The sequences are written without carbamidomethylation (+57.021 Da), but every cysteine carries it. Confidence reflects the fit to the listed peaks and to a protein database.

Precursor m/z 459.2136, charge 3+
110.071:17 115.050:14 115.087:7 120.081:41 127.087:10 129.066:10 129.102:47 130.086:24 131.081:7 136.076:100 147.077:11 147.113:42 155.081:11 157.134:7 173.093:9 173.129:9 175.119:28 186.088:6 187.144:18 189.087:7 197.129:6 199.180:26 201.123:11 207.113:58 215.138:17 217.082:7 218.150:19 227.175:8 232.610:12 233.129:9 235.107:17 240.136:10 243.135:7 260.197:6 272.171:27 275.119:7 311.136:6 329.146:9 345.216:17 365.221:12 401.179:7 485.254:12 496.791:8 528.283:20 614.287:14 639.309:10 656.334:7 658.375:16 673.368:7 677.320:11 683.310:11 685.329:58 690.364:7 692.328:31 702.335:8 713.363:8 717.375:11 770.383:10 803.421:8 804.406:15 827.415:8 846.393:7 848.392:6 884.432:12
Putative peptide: SSGPYGGGGQYFAK (very high, 99%)
Explained intensity: 38%
Residues whose order the peaks leave open: S1-P4
Ions assigned:
110.071 17 unassigned
115.050 14 unassigned
115.087 7 unassigned
120.081 41 Imm-F
127.087 10 unassigned
129.066 10 unassigned
129.102 47 y_1-H2O
130.086 24 y_1-NH3
131.081 7 unassigned
136.076 100 Imm-Y
147.077 11 a_2
147.113 42 y_1
155.081 11 unassigned
157.134 7 unassigned
173.093 9 unassigned
173.129 9 unassigned
175.119 28 unassigned
186.088 6 unassigned
187.144 18 unassigned
189.087 7 unassigned
197.129 6 unassigned
199.180 26 unassigned
201.123 11 y_2-NH3
207.113 58 unassigned
215.138 17 unassigned
217.082 7 unassigned
218.150 19 y_2
227.175 8 unassigned
232.610 12 unassigned
233.129 9 unassigned
235.107 17 unassigned
240.136 10 unassigned
243.135 7 unassigned
260.197 6 unassigned
272.171 27 unassigned
275.119 7 unassigned
311.136 6 b_4-H2O
329.146 9 b_4
345.216 17 unassigned
365.221 12 y_3
401.179 7 unassigned
485.254 12 unassigned
496.791 8 unassigned
528.283 20 y_4
614.287 14 unassigned
639.309 10 y_5-NH3
656.334 7 y_5
658.375 16 unassigned
673.368 7 unassigned
677.320 11 unassigned
683.310 11 unassigned
685.329 58 unassigned
690.364 7 unassigned
692.328 31 unassigned
702.335 8 unassigned
713.363 8 y_6
717.375 11 unassigned
770.383 10 y_7
803.421 8 unassigned
804.406 15 unassigned
827.415 8 y_8
846.393 7 unassigned
848.392 6 unassigned
884.432 12 y_9

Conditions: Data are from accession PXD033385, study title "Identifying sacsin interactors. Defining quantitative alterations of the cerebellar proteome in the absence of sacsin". Species in the dataset: Homo sapiens and Mus musculus. Conditions of this sample: strain: C57BL/6; material: cerebellum; genotype: wild type; extract: whole tissue lysate (8 M urea); method: Orbitrap Exploris 480. The digesting enzyme was trypsin. Precursor fragmentation: HCD.